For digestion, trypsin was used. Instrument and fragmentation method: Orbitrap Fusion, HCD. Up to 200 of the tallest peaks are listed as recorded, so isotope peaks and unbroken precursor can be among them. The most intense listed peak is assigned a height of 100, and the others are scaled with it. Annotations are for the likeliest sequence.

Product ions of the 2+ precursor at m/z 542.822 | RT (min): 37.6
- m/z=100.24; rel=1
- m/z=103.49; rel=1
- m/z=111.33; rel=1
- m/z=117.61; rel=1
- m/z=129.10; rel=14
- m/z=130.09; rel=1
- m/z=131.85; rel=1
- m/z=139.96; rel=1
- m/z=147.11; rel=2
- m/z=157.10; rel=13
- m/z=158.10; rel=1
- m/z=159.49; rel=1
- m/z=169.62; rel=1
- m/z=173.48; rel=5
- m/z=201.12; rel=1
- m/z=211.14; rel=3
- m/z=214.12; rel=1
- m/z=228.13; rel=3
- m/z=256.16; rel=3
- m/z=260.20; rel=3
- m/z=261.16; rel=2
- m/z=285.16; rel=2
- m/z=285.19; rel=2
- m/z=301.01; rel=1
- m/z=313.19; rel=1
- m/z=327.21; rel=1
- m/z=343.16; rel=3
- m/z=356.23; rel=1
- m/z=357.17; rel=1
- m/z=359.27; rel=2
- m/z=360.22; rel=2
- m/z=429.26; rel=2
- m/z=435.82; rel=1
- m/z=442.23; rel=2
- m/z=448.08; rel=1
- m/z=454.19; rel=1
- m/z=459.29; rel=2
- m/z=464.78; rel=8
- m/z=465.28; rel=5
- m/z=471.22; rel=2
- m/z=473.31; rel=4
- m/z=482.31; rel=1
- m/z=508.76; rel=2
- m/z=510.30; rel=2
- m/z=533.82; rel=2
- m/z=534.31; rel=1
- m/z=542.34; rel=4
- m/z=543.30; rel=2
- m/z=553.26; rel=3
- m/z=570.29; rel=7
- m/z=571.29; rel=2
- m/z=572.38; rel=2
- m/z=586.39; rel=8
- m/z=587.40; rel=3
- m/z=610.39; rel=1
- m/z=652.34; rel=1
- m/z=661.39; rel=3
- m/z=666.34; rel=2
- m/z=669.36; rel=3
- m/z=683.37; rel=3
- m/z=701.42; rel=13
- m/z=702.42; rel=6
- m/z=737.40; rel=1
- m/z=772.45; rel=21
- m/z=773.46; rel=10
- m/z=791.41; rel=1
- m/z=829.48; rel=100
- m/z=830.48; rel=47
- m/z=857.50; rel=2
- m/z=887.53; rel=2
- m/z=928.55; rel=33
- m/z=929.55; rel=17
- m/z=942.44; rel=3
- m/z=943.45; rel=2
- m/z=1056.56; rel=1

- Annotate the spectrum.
    147.11 y1
  260.20 y2
  359.27 y3
  473.31 y4
  586.39 y5
  701.42 y6
  772.45 y7
  829.48 y8
  928.55 y9
  464.78 y9^2
  157.10 b2
  256.16 b3
  313.19 b4
  130.09 y1-NH3
  285.19 y5-NH3^2
  129.10 a2
  533.82 p-H2O^2
  534.31 p-NH3^2
  214.12 int. NV
  228.13 int. LN
  343.16 int. DLN
  442.23 int. DLNV
  158.10 b2 13C
  465.28 y9^2 13C
  587.40 y5 13C
  702.42 y6 13C
  773.46 y7 13C
  830.48 y8 13C
  929.55 y9 13C

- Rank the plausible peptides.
  - GVVGADLNVIK	99%
Likely interfering peptide: KGGPGITESDLLVVNK, charge 3, m/z 542.97; its peaks: y2 261.16, y3 360.22, y4 459.29, b6 510.30, y5 572.38